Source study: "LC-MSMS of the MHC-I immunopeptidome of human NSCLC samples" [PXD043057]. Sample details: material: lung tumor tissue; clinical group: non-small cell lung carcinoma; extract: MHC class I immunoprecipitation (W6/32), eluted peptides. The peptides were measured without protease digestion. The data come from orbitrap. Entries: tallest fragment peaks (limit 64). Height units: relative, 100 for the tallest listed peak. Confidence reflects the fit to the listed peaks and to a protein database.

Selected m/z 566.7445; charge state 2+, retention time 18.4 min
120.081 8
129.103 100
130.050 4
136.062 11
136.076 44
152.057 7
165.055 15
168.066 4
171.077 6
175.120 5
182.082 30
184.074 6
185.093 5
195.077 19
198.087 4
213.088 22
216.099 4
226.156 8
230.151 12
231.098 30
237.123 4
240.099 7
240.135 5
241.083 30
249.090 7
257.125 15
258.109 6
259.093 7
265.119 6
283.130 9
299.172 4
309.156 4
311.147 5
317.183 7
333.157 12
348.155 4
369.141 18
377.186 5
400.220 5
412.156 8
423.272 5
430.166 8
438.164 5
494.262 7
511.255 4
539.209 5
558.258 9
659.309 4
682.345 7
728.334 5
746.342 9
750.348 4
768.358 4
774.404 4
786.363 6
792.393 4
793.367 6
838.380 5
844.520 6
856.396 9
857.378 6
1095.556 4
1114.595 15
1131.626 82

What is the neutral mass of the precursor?
1131.474 Da [(m/z − 1.00728) × 2].

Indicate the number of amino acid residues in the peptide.
9 amino acid residues.

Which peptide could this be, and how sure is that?
EEQSTKM[Oxidation]TY
Confidence: confident, 99%

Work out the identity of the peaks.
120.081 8 unassigned
129.103 100 unassigned
130.050 4 unassigned
136.062 11 unassigned
136.076 44 imm(Y)
152.057 7 unassigned
165.055 15 unassigned
168.066 4 unassigned
171.077 6 unassigned
175.120 5 unassigned
182.082 30 y1
184.074 6 unassigned
185.093 5 unassigned
195.077 19 unassigned
198.087 4 unassigned
213.088 22 unassigned
216.099 4 unassigned
226.156 8 unassigned
230.151 12 unassigned
231.098 30 a2
237.123 4 unassigned
240.099 7 unassigned
240.135 5 unassigned
241.083 30 b2-H2O
249.090 7 unassigned
257.125 15 unassigned
258.109 6 unassigned
259.093 7 b2
265.119 6 y2-H2O
283.130 9 y2
299.172 4 internal STK-H2O
309.156 4 unassigned
311.147 5 unassigned
317.183 7 internal STK
333.157 12 unassigned
348.155 4 unassigned
369.141 18 b3-H2O
377.186 5 internal TKM[Oxidation]
400.220 5 unassigned
412.156 8 y3-H2O
423.272 5 unassigned
430.166 8 y3
438.164 5 unassigned
494.262 7 y4-CH4SO
511.255 4 unassigned
539.209 5 unassigned
558.258 9 y4
659.309 4 y5
682.345 7 y6-CH4SO
728.334 5 y6-H2O
746.342 9 y6
750.348 4 unassigned
768.358 4 unassigned
774.404 4 unassigned
786.363 6 b7-CH4SO
792.393 4 unassigned
793.367 6 unassigned
838.380 5 unassigned
844.520 6 unassigned
856.396 9 y7-H2O
857.378 6 y7-NH3
1095.556 4 unassigned
1114.595 15 unassigned
1131.626 82 unassigned

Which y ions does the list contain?
y1, y2, y3, y4, y5 and y6.